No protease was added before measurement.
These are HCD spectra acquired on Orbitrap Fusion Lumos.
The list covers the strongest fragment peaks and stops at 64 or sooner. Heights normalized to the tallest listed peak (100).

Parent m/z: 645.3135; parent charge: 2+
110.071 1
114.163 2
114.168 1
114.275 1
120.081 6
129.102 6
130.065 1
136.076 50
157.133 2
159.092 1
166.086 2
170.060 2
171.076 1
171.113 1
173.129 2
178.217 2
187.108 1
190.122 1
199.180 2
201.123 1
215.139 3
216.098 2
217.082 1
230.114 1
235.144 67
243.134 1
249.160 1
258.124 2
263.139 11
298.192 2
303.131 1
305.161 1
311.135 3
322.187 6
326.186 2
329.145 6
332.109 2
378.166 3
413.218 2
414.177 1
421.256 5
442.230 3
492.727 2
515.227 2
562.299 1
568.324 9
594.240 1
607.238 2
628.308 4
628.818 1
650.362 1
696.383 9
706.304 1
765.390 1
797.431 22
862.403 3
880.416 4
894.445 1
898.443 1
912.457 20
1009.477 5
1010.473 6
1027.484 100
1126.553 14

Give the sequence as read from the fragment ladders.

Given a precursor m/z of 645.3135 and a charge of 2+, the neutral mass equals 1288.612 Da.

Series: y; read from: C-terminus; start: water plus a proton (19.018):
y1 166.086: +147.068 = F
y2 322.187: +156.101 = R
y3 421.256: +99.069 = V
y4 568.324: +147.068 = F
y5 696.383: +128.059 = Q
y6 797.431: +101.048 = T
y7 912.457: +115.026 = D
y8 1027.484: +115.027 = D
y9 1126.553: +99.069 = V
From the final y ion to the full peptide (MH+): 163.07 = Y

Beginning at a proton (1.007), read the b ions from the N-terminus:
b2 263.139: +262.132 = a gap consistent with V + Y
b3 378.166: +115.027 = D
b5 594.240: +216.074 = a gap consistent with C + L/I, or D + T, or E + S

Matched peptide: YVDDTQFVRF. Calculated mass: 1288.609 Da.

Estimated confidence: 0.99
Peak labels:
120.081 → imm. F
136.076 → imm. Y
166.086 → y1
217.082 → int. DT
230.114 → int. TQ
235.144 → a2
263.139 → b2
305.161 → y2-NH3
322.187 → y2
332.109 → int. DDT
378.166 → b3
421.256 → y3
568.324 → y4
594.240 → b5
696.383 → y5
797.431 → y6
894.445 → y7-H2O
912.457 → y7
1009.477 → y8-H2O
1010.473 → y8-H2O isotope
1027.484 → y8
1126.553 → y9